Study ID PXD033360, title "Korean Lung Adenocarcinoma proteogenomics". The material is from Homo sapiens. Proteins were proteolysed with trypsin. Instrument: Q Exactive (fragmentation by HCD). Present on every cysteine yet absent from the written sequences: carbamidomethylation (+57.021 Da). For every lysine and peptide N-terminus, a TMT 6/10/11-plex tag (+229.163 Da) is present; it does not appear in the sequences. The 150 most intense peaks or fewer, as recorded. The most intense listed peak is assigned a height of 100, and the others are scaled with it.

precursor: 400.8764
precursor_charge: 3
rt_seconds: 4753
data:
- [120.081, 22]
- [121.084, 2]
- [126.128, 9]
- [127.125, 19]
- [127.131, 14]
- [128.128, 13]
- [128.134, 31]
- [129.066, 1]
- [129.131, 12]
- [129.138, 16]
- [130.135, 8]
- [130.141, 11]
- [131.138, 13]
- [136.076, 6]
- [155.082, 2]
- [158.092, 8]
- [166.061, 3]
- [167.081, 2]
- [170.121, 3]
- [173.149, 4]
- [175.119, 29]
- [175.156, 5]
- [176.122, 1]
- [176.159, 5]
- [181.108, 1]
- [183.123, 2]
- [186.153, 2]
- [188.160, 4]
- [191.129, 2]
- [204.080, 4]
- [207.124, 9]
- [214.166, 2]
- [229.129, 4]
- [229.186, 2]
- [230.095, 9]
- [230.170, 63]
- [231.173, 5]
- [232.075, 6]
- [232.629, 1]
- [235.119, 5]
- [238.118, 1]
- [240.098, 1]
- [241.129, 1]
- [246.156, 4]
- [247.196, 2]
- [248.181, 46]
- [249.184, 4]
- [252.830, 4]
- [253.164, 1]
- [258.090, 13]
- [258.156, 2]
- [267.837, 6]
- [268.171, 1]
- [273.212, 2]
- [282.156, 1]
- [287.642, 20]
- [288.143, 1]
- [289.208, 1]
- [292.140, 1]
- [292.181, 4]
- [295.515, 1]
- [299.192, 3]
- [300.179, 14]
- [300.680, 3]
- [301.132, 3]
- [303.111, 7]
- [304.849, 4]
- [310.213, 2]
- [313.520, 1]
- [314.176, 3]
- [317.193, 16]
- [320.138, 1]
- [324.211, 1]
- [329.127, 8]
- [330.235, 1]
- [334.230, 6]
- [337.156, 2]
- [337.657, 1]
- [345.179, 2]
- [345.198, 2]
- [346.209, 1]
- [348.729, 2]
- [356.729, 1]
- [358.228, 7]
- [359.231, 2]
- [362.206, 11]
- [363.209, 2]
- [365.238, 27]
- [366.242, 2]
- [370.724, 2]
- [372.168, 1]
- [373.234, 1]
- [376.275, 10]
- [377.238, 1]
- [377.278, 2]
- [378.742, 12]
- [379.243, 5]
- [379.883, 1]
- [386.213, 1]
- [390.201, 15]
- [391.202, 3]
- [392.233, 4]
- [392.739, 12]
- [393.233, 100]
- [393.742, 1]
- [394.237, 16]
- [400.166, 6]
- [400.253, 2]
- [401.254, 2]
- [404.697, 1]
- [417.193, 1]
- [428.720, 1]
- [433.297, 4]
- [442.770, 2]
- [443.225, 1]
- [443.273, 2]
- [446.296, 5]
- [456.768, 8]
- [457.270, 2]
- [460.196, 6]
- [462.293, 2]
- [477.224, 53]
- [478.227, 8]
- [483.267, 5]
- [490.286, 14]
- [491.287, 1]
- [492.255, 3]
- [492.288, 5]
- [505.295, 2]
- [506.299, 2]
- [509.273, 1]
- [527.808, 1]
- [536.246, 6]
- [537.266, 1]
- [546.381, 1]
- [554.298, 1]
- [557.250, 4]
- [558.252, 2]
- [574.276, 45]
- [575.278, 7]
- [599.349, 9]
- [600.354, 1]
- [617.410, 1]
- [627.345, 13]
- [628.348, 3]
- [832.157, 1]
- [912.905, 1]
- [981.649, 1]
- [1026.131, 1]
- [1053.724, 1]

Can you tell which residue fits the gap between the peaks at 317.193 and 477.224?
The spacing of 160.031 matches cysteine (C) with carbamidomethylation, whose residue mass is 160.031.

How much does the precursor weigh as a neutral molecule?
1199.607 Da, found by subtracting 1.00728 from the m/z and multiplying the difference by 3.

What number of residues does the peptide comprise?
8 residues long.

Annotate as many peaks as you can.
tag reporter 126.128, tag reporter 127.125, tag reporter 127.131, tag reporter 128.128, tag reporter 128.134, tag reporter 129.131, tag reporter 129.138, tag reporter 130.135, tag reporter 130.141, tag reporter 131.138, immonium Y 136.076, y1-NH3 158.092, y1 175.119, y1 isotope 176.122, int. CA-CO 204.080, int. PH-CO 207.124, y2-NH3 229.129, int. PC-CO 230.095, cleaved tag 230.170, cleaved tag isotope 231.173, int. CA 232.075, int. PH 235.119, y2 246.156, int. PC 258.090, y5++ 287.642, y5++ isotope 288.143, int. CAA 303.111, b3++ 314.176, y3 317.193, int. PCA 329.127, a1 365.238, a1 isotope 366.242, b1 393.233, b1 isotope 394.237, int. PCAA 400.166, y7++ 404.697, y4-NH3 460.196, a2 462.293, y4 477.224, y4 isotope 478.227, b2 490.286, b2 isotope 491.287, y5-NH3 557.250, y5-NH3 isotope 558.252, y5 574.276, y5 isotope 575.278, a3 599.349, a3 isotope 600.354, b3 627.345, b3 isotope 628.348

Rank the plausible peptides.
1. YPHPCAAR (very strong)